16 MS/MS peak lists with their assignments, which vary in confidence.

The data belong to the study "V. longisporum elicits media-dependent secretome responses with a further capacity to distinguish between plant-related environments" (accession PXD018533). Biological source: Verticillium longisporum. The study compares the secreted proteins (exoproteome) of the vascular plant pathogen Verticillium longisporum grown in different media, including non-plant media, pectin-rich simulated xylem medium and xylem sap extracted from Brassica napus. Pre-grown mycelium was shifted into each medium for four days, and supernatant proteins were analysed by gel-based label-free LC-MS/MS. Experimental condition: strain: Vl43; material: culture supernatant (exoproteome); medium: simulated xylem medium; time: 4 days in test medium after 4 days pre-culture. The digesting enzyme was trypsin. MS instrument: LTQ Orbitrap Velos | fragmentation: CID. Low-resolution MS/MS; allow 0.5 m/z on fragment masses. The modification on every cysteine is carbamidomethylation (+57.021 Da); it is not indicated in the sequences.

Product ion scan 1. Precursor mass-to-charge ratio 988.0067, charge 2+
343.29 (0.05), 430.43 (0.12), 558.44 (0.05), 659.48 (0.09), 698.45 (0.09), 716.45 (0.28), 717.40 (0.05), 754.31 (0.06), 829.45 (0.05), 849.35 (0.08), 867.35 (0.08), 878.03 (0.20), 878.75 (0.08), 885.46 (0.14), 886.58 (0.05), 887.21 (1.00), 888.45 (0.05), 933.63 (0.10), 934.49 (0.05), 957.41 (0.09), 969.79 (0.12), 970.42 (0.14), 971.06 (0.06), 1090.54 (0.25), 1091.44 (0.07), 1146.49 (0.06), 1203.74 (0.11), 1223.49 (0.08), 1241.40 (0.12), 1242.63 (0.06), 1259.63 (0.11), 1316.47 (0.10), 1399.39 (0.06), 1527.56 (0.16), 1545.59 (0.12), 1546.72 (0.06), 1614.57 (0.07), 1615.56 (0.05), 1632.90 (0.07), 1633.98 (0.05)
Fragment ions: {"y3 +PVK": 343.29, "y4 +S": 430.43, "y6 +GA": 558.44, "y8 +GT": 716.45, "y9 +L": 829.45, "y11 +CT": 1090.54, "y12 +I": 1203.74, "y17²⁺": 887.21, "b8": 885.46, "b10 +CT": 1146.49, "b11 +L": 1259.63, "b15": 1545.59, "b16 +S": 1632.90, "y8-H2O": 698.45, "y17-H2O²⁺": 878.03, "b7-H2O": 754.31, "b8-H2O": 867.35, "y7 or b6": 659.48, "b12 or y13": 1316.47, "y8 M+1": 717.40, "b8 M+1": 886.58, "y11 M+1": 1091.44, "b15 M+1": 1546.72, "b16 M+1": 1633.98}
Top hit: TTPE(me)TDLICTLGTGASPVK
P(correct): 40%
Could also be: TTPETD(me)LICTLGTGASPVK 40%
Too few site-determining ions to place the modification firmly.

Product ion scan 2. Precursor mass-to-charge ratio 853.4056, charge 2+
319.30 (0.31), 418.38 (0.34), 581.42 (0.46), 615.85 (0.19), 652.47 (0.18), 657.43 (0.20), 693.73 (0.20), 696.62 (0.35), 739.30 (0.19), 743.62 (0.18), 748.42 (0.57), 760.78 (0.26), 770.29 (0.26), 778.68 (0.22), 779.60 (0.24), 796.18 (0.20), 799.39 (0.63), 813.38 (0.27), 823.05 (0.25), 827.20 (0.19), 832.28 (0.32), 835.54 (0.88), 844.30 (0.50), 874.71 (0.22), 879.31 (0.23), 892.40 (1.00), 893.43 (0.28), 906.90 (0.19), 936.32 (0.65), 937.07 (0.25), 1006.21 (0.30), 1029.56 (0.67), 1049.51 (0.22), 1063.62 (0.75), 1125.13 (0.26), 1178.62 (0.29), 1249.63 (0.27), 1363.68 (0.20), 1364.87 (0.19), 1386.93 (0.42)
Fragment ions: {"y3 +GSR": 319.30, "y4 +V": 418.38, "y5 +Y": 581.42, "y6 +D": 696.62, "y8 +PV": 892.40, "y10 +GN": 1063.62, "y11 +D": 1178.62, "y12 +A": 1249.63, "y14²⁺ +LN(deam)": 739.30, "y15²⁺ +L": 796.18, "precursor-H2O²⁺": 844.30}
Top hit: DLLN(deam)ADGNPVDYVGSR
P(correct): 75%
Could also be: DLLNADGNPVDYVGSR isolated at M+1 15%
A deamidated peptide is hard to tell from a heavier isotope of the unmodified one.

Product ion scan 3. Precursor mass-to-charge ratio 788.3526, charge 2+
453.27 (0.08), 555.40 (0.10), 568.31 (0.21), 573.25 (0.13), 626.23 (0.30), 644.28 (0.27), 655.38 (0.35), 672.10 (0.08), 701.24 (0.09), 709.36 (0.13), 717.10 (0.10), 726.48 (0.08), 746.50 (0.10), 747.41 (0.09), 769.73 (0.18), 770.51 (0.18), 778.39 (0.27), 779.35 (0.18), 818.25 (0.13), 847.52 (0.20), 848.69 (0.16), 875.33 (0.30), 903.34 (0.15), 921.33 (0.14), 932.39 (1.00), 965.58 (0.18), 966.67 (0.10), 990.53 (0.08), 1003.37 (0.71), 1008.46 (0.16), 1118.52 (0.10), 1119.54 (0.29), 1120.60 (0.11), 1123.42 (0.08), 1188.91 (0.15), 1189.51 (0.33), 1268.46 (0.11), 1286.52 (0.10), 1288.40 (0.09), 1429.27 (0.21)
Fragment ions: {"y3 +YE(me)K": 453.27, "y4 +D": 568.31, "y5 +S": 655.38, "y6 +Y": 818.25, "y7 +G": 875.33, "y8 +G": 932.39, "y9 +A": 1003.37, "y10 +W": 1189.51, "y12²⁺ +VE": 709.36, "b5": 573.25, "b6 +A": 644.28, "b7 +G": 701.24, "b9 +GY": 921.33, "b10 +S": 1008.46, "b11 +D": 1123.42, "b12 +Y": 1286.52, "b6-H2O": 626.23, "b9-H2O": 903.34, "b12-H2O": 1268.46}
Top hit: GTVEWAGGYSDYE(me)K
P(correct): 90%
Could also be: -
Modified residues: methylation on E13; Chemical formula: C71H98N16O25; Backbone bonds with an ion: 10 of 13; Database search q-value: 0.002; Residues the ladder does not order: G1-T2, V3-E4, E13-K14

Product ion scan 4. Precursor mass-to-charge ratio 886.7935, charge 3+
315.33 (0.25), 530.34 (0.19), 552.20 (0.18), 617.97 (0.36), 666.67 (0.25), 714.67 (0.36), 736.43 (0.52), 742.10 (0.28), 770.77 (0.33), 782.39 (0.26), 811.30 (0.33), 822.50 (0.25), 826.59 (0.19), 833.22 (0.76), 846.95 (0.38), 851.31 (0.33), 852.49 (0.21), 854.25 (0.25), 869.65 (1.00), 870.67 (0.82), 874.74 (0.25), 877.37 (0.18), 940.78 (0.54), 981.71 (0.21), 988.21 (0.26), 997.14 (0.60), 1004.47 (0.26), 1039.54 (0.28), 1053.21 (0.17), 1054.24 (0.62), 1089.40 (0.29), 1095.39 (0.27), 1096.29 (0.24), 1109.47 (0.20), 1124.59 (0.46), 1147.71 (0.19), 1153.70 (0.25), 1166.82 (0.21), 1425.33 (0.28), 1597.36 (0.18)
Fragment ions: {"y8": 822.50, "y12²⁺": 617.97, "y15²⁺ +LTD": 782.39, "y18²⁺ +PNW(diox)": 997.14, "y19²⁺ +N": 1054.24, "b5": 552.20, "b8 +NPN": 877.37, "b9 +W(diox)": 1095.39, "b15²⁺": 869.65, "b18²⁺ +VAV": 1004.47, "b19²⁺ +A": 1039.54, "b20²⁺ +V": 1089.40, "b21²⁺ +A": 1124.59, "y18-H2O²⁺": 988.21}
Top hit: DLPLINPNW(diox)LTDPTDVAVAVATYK
P(correct): 40%
Could also be: -

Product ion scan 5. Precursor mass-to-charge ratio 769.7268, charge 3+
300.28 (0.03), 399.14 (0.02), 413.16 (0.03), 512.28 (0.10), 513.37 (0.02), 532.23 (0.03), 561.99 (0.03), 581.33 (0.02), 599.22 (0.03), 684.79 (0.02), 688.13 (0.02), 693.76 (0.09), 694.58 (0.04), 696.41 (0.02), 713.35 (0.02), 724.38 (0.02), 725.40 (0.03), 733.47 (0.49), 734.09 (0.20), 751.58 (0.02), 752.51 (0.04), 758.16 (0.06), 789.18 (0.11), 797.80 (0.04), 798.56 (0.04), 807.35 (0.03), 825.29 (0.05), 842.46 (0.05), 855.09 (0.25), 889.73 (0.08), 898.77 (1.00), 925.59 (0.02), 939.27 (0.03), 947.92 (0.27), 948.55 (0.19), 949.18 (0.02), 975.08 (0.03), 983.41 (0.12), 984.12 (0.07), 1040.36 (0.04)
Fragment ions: {"y13²⁺": 684.79, "y14²⁺ +P": 733.47, "y15²⁺ +Q(deam)": 797.80, "y16²⁺ +N": 855.09, "y17²⁺ +S": 898.77, "y18²⁺ +V": 947.92, "y19²⁺ +A": 983.41, "y20³⁺ +L": 693.76, "b4": 413.16, "b5 +V": 512.28, "b7 +SN": 713.35, "b8 +Q(deam)": 842.46, "b6-H2O": 581.33, "b8-NH3": 825.29, "y15-H2O²⁺ or y15-NH3²⁺": 789.18, "b5 M+1": 513.37}
Top hit: LDLAVSNQ(deam)PSCPHTLGAVDALK
P(correct): 75%
Could also be: LDLAVSN(deam)QPSCPHTLGAVDALK 10%
Too few site-determining ions to place the modification firmly.

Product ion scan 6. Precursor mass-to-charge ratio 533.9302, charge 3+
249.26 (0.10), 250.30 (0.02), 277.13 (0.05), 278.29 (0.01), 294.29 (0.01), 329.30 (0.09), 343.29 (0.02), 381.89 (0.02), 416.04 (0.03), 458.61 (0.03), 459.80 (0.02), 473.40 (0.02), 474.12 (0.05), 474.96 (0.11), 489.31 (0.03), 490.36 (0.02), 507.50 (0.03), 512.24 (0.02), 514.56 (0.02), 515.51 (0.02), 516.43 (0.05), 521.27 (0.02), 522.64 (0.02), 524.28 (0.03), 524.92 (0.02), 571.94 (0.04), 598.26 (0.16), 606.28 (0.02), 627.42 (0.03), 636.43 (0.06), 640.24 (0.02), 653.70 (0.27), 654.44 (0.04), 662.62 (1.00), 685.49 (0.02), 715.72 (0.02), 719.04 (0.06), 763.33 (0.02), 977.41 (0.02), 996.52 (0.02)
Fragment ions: {"y3 +PGR": 329.30, "y11²⁺": 598.26, "y12²⁺ +E": 662.62, "y13²⁺ +L": 719.04, "b2 +YL": 277.13, "b8²⁺": 458.61, "b9²⁺ +N": 515.51, "b10²⁺ +L": 571.94, "b11²⁺ +E": 636.43, "b11-H2O²⁺": 627.42, "a2": 249.26, "y12-H2O²⁺ or y12-NH3²⁺": 653.70}
Top hit: YLEN(deam)GHVTNLEPGR
P(correct): 95%
Could also be: -
Modified residues: deamidation on N4; Chemical formula: C69H106N20O24; Backbone bonds with an ion: 7 of 13; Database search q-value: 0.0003; Residues the ladder does not order: N4-T8, P12-R14

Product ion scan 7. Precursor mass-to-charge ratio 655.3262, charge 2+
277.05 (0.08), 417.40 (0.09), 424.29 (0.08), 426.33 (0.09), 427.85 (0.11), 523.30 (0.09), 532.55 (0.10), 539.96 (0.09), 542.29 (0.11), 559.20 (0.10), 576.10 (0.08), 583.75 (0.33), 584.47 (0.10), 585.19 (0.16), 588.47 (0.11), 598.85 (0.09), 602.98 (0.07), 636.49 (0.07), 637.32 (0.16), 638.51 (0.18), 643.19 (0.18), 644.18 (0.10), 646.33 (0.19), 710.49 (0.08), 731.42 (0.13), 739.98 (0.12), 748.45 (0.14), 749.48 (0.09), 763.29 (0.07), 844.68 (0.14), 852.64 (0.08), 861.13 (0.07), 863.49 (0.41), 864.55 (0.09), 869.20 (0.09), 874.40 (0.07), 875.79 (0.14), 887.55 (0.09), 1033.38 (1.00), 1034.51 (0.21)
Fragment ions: {"y5": 588.47, "y6 +C": 748.45, "y7 +D": 863.49, "y9 +GI": 1033.38, "y10²⁺ +Y": 598.85, "b2 +IY": 277.05, "y6-NH3": 731.42, "precursor-H2O²⁺": 646.33, "y6 M+1": 749.48, "y7 M+1": 864.55, "y9 M+1": 1034.51}
Top hit: IYGIDCE(me)QVAK
P(correct): 80%
Could also be: -

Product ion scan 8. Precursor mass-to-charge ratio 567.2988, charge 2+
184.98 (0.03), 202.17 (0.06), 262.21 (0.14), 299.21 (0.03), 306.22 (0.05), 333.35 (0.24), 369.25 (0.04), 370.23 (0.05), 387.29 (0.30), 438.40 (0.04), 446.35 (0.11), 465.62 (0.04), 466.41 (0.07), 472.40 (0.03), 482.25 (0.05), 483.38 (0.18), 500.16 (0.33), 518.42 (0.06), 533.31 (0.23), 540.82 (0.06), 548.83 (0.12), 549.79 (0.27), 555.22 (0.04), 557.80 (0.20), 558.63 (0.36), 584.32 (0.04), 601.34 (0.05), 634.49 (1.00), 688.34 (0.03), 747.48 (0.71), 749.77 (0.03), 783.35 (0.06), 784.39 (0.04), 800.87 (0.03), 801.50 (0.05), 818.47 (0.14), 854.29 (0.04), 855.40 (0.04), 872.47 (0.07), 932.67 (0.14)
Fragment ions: {"y2 +SR": 262.21, "y3 +A": 333.35, "y4 +I": 446.35, "y5 +S": 533.31, "y6 +T": 634.49, "y7 +I": 747.48, "y8 +A": 818.47, "y9 +N": 932.67, "b2 +SN": 202.17, "b4 +NA": 387.29, "b5 +I": 500.16, "b6 +T": 601.34, "b7 +S": 688.34, "b9 +IA": 872.47, "b2-NH3": 184.98, "b3-NH3": 299.21, "b4-H2O": 369.25, "b4-NH3": 370.23, "b5-H2O": 482.25, "b5-NH3": 483.38, "b6-NH3": 584.32, "b9-NH3": 855.40, "a5": 472.40, "precursor-H2O²⁺": 558.63}
Top hit: SNNAITSIASR
P(correct): 99%
Could also be: -
Modified residues: none; Chemical formula: C45H80N16O18; Backbone bonds with an ion: 8 of 10; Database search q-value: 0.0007; Residues the ladder does not order: S1-N2, S10-R11

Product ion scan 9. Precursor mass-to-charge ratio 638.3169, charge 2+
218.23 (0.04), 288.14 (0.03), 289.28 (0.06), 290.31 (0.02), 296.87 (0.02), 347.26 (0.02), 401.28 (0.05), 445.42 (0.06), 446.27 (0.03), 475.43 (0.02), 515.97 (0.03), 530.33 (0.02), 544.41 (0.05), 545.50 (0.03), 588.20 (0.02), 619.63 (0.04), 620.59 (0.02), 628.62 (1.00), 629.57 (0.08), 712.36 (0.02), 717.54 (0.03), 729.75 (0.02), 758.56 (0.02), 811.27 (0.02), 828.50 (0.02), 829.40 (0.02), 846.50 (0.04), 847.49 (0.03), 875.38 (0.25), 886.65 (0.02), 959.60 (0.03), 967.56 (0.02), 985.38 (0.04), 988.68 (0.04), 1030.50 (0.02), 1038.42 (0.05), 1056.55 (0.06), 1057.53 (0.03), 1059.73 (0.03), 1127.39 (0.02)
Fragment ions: none
Top hit: unidentified

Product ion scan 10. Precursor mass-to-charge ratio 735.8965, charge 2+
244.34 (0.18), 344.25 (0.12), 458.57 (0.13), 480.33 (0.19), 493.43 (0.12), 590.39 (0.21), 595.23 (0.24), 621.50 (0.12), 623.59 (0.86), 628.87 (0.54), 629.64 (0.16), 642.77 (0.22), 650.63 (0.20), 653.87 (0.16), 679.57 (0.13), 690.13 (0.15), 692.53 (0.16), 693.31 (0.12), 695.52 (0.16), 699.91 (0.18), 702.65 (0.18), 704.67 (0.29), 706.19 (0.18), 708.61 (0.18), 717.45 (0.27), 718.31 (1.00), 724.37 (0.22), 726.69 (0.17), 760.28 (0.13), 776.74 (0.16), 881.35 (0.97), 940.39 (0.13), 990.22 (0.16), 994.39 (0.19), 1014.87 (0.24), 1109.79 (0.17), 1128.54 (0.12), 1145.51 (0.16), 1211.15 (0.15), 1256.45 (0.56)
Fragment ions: {"y2 +PK": 244.34, "y7": 881.35, "y8 +L": 994.39, "y9 +N(deam)": 1109.79, "y10 +F": 1256.45, "y10²⁺": 628.87, "y11²⁺ +T": 679.57, "b5": 590.39, "b9": 1128.54, "y6-NH3": 717.45, "b3-H2O": 344.25, "precursor-H2O²⁺": 726.69}
Top hit: ITFN(deam)LFYDIVPK
P(correct): 98%
Could also be: -
Modified residues: deamidation on N4; Chemical formula: C73H107N13O19; Backbone bonds with an ion: 7 of 11; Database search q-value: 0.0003; Residues the ladder does not order: F6-I9, P11-K12

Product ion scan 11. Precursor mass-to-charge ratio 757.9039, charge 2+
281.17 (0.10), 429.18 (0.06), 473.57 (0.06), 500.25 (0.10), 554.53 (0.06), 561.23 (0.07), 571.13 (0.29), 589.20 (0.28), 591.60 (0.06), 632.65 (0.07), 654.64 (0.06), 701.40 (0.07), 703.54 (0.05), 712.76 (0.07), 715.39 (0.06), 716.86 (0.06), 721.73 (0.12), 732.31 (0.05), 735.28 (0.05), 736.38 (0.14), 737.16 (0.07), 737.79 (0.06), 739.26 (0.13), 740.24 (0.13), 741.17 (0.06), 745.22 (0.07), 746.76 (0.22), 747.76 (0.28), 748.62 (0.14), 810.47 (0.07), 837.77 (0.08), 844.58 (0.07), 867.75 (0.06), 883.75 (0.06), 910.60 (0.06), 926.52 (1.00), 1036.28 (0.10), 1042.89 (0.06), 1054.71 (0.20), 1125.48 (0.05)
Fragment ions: {"y9": 926.52, "y11 +GA": 1054.71, "y12 +A": 1125.48, "b7": 589.20, "b6-H2O": 500.25, "b7-H2O": 571.13, "a7": 561.23}
Top hit: AASCAGAPGSLVVNLK
P(correct): 75%
Could also be: -

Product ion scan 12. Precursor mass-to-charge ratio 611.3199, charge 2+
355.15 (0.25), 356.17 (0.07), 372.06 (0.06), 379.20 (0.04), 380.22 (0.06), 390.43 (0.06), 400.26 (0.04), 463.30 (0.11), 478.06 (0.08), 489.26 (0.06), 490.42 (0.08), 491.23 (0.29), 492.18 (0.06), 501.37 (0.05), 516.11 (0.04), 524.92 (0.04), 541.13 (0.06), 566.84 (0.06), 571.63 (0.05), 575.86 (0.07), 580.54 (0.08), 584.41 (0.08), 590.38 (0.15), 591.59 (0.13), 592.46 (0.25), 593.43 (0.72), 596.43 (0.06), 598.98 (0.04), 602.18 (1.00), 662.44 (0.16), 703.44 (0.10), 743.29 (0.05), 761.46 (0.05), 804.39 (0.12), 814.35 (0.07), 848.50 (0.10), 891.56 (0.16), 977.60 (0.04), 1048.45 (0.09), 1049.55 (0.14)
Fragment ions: {"y5": 489.26, "y6 +T": 590.38, "y7 +L": 703.44, "y8 +T": 804.39, "y9 +S": 891.56, "y11 +GT": 1049.55, "y12²⁺ +T": 575.86, "y12-H2O²⁺": 566.84, "b5-H2O": 400.26, "b6-H2O": 501.37, "precursor-H2O²⁺": 602.18}
Top hit: ATGTSTLTVDGAK
P(correct): 99%
Could also be: -
Modified residues: none; Chemical formula: C50H88N14O21; Backbone bonds with an ion: 7 of 12; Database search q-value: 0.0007; Residues the ladder does not order: G3-T4, V9-K13

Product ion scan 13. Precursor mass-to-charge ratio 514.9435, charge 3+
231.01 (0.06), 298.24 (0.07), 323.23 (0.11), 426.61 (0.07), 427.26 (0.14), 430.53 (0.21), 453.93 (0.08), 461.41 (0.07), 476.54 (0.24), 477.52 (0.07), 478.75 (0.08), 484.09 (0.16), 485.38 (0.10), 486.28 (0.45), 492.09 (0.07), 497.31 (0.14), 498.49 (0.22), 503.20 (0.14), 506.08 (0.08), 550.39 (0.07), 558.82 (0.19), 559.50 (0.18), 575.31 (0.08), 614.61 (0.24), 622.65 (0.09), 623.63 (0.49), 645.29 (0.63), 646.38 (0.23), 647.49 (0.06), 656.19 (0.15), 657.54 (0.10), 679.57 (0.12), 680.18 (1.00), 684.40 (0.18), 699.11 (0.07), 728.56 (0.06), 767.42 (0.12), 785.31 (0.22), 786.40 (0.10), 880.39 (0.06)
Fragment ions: {"y5": 645.29, "y5²⁺": 323.23, "y7²⁺ +TL": 430.53, "y10²⁺ +AAD": 558.82, "y11²⁺ +E": 623.63, "y12²⁺ +L": 680.18, "y12³⁺": 453.93, "y13²⁺ +P": 728.56, "y13³⁺": 486.28, "b3 +SPL": 298.24, "b4 +E": 427.26, "b7 +AAD": 684.40, "b8 +T": 785.31, "b13²⁺": 699.11, "y11-H2O²⁺": 614.61, "b8-H2O": 767.42, "y4 or b5": 498.49, "y5 M+1": 646.38, "b8 M+1": 786.40}
Top hit: SPLEAADTLFTHIK
P(correct): 99%
Could also be: -
Modified residues: none; Chemical formula: C70H111N17O22; Backbone bonds with an ion: 8 of 13; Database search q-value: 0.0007; Residues the ladder does not order: A5-D7, F10-I13

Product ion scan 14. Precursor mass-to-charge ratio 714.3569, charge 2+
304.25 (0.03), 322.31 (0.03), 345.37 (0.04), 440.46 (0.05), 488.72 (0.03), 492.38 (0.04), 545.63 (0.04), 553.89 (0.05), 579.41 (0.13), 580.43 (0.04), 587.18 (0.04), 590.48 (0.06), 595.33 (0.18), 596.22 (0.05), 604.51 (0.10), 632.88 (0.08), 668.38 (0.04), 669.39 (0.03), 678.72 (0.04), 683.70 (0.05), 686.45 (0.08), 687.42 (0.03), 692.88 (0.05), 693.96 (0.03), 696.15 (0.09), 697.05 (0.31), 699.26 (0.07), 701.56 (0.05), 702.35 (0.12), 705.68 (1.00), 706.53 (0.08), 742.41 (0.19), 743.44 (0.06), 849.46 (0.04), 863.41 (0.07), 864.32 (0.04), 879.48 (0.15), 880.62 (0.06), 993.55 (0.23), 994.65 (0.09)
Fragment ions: {"y3 +GIR": 345.37, "y4 +F": 492.38, "y5 +S": 579.41, "y6 +Y": 742.41, "y7 +H": 879.48, "y7²⁺": 440.46, "y8 +N": 993.55, "y9²⁺ +I": 553.89, "y10²⁺ +T": 604.51, "y11²⁺ +G": 632.88, "b3 +YGT": 322.31, "b6 +INH": 686.45, "b7 +Y": 849.46, "y10-H2O²⁺": 595.33, "b3-H2O": 304.25, "b6-H2O": 668.38, "precursor-H2O²⁺": 705.68, "y5 M+1": 580.43, "b6 M+1": 687.42, "y6 M+1": 743.44, "y7 M+1": 880.62, "y8 M+1": 994.65}
Top hit: YGTINHYSFGIR
P(correct): 99%
Could also be: -
Modified residues: none; Chemical formula: C66H94N18O18; Backbone bonds with an ion: 9 of 11; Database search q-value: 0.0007; Residues the ladder does not order: G10-R12

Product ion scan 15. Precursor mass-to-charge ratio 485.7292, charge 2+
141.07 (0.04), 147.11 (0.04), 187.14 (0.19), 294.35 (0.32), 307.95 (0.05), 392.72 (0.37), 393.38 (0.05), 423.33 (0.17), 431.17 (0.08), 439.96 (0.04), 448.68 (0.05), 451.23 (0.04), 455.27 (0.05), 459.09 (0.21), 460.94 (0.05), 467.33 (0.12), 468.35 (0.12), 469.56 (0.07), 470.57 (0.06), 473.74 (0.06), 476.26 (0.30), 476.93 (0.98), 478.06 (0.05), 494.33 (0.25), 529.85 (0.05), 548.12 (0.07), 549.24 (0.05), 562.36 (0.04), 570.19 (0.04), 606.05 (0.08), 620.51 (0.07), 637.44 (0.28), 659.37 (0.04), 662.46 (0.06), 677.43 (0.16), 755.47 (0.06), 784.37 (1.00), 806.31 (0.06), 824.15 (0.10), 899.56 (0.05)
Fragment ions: {"y1 +K": 147.11, "y2 +F": 294.35, "y3 +E": 423.33, "y4 +A": 494.33, "y5 +E(me)": 637.44, "y6 +F": 784.37, "y6²⁺": 392.72, "y7 +D": 899.56, "b2 +AD": 187.14, "b5 +FE(me)A": 548.12, "b6 +E": 677.43, "y4-H2O": 476.26, "b4-H2O": 459.09, "b6-H2O": 659.37, "b7-H2O": 806.31, "precursor-H2O²⁺": 476.93}
Top hit: ADFE(me)AEFK
P(correct): 90%
Could also be: -
Modified residues: methylation on E4; Chemical formula: C45H63N9O15; Backbone bonds with an ion: 7 of 7; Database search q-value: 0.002; Residues the ladder does not order: none

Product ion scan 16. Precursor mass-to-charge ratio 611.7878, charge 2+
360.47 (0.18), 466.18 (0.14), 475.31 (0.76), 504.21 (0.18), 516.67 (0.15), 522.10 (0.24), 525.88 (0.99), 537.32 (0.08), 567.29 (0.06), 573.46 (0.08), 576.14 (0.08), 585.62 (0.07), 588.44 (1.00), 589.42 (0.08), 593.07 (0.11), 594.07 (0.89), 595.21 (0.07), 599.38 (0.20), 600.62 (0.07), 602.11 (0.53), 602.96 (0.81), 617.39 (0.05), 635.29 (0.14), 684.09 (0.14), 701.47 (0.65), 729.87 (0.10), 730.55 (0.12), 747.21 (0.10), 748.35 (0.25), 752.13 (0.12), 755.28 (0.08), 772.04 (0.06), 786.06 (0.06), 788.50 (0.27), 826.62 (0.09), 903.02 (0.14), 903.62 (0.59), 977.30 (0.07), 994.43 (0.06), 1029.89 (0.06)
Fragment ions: {"y3 +NAR": 360.47, "y4 +D": 475.31, "y5 +L": 588.44, "y6 +L": 701.47, "y7 +S": 788.50, "y8 +N(deam)": 903.62, "y9²⁺ +F": 525.88, "b5": 522.10, "b6 +L": 635.29, "b7 +L": 748.35, "b9 +DN": 977.30, "b5-H2O": 504.21, "b6-H2O": 617.39, "b7-H2O": 730.55, "precursor-H2O²⁺": 602.96, "y5 M+1": 589.42}
Top hit: GDFN(deam)SLLDNAR
P(correct): 99%
Could also be: -
Modified residues: deamidation on N4; Chemical formula: C51H79N15O20; Backbone bonds with an ion: 8 of 10; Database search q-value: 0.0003; Residues the ladder does not order: G1-D2, A10-R11